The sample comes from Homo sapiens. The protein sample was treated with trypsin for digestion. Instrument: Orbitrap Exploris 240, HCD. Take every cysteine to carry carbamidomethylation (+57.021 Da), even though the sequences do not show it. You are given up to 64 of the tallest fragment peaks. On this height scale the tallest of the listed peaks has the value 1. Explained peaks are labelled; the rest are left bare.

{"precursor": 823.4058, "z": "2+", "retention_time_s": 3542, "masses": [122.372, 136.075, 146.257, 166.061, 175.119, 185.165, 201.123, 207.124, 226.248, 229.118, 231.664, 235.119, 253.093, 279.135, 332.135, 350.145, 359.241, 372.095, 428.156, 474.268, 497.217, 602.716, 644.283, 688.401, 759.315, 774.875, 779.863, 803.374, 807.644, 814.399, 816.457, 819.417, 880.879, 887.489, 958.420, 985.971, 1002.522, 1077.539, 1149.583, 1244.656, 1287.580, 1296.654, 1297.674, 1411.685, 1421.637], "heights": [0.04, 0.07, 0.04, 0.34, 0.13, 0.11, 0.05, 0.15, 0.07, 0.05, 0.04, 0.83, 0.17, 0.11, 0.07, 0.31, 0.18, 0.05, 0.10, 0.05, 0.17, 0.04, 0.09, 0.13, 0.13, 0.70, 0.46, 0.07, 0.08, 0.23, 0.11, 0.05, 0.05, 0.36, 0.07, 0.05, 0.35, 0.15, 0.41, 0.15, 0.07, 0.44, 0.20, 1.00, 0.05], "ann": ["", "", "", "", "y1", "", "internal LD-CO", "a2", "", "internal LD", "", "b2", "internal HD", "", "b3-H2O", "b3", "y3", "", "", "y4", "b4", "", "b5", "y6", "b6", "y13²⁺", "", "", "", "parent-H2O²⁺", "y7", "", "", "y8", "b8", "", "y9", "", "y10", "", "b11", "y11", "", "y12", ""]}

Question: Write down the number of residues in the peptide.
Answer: Its length is 14 residues.

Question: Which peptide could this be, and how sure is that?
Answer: PHDFFDAQTLDAIR
Certainty: high, 99%